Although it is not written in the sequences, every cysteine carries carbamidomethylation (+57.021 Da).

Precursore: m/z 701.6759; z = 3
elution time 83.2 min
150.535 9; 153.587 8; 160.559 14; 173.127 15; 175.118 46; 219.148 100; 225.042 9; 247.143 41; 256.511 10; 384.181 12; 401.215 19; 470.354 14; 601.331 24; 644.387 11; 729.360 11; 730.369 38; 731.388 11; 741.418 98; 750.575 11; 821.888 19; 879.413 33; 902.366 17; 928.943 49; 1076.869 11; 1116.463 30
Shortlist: {"FVVN[Deamidated]GERWEEDPLNLER": "low"}
Assigned peaks: 175.118 [y1], 741.418 [y6], 821.888 [y13 2+], 879.413 [y14 2+], 928.943 [y15 2+], 247.143 [b2], 219.148 [a2]

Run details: organism=Nitrospira moscoviensis. Sample details: run type: fraction series; strain: M-1; genome: NZ_CP011801.1; material: cells; medium: NOB mineral salts medium with nitrite; setting: membrane bioreactor, steady state; extract: soluble protein fraction, high pH reversed-phase fractionated; fraction: high pH fraction 4. For digestion, trypsin was used. Spectra from Q Exactive.